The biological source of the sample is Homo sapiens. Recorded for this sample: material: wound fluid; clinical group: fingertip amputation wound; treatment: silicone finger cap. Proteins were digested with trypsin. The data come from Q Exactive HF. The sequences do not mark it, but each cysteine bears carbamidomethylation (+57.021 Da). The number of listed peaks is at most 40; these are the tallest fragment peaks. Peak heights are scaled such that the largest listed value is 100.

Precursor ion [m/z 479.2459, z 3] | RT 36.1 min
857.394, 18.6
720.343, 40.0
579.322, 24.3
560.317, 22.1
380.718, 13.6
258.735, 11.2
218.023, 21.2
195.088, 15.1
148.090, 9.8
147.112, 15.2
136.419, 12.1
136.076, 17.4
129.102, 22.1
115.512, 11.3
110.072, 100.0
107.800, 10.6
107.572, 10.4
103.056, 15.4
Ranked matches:
  HGATLVHCAAGVSR - 0.90
Mods: only the fixed ones | Molecular formula: C59H98N22O18S | Calculated monoisotopic mass: 1434.7150 Da | Precursor error: +0.6 ppm | Explained intensity: 56% | Cleavages seen: 4 of 13 | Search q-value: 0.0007 | Source protein: Dual specificity protein phosphatase 14 (DUSP14, O95147) | Position in protein: 104-117 | Organism: Homo sapiens | Neutral mass: 1434.716 Da | Residues whose order the peaks leave open: H1-G2, A3-V6, A9-R14
Fragment annotation: 110.07 imm(H), 720.34 y7, 579.32 b6, 560.32 y6, 857.39 y8, 195.09 b2